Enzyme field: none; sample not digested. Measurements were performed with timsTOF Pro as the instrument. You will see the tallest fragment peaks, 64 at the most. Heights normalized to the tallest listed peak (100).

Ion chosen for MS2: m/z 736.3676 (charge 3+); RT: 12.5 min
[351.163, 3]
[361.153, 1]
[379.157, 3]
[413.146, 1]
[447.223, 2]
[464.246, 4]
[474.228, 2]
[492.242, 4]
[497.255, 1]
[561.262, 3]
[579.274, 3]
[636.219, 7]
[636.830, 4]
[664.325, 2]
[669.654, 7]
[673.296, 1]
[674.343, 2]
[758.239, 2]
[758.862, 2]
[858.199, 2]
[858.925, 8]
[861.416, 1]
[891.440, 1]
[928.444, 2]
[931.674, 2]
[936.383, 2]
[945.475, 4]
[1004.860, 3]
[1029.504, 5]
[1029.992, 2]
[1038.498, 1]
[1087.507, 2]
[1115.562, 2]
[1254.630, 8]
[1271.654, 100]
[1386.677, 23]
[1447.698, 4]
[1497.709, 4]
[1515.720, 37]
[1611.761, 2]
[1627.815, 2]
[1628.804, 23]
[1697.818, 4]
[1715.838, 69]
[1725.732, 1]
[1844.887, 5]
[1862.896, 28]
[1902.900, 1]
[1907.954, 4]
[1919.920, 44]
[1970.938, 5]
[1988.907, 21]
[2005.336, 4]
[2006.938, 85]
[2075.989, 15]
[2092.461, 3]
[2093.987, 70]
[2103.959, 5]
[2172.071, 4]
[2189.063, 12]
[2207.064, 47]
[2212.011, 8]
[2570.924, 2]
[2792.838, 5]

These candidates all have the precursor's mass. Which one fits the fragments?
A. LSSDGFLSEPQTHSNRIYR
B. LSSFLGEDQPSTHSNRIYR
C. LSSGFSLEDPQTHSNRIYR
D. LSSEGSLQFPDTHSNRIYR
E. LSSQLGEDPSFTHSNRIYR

C

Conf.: 99%
Assigned peaks: y10 1271.654, y11 +D 1386.677, y12 +E 1515.720, y13 +L 1628.804, y14 +S 1715.838, y15 +F 1862.896, y16 +G 1919.920, y17 +S 2006.938, y17(3+) 669.654, y18 +S 2093.987, b5 492.242, b6 +S 579.274, y7-18(2+) 464.246, y10-17 1254.630, y12-18 1497.709, y14-18 1697.818, y15-18 1844.887, y16-17 1902.900, y18-18 2075.989, y18-18(2+) 1038.498, b5-18 474.228, b6-18 561.262, b7-18 674.343, p 2207.064, int(SSGF) 379.157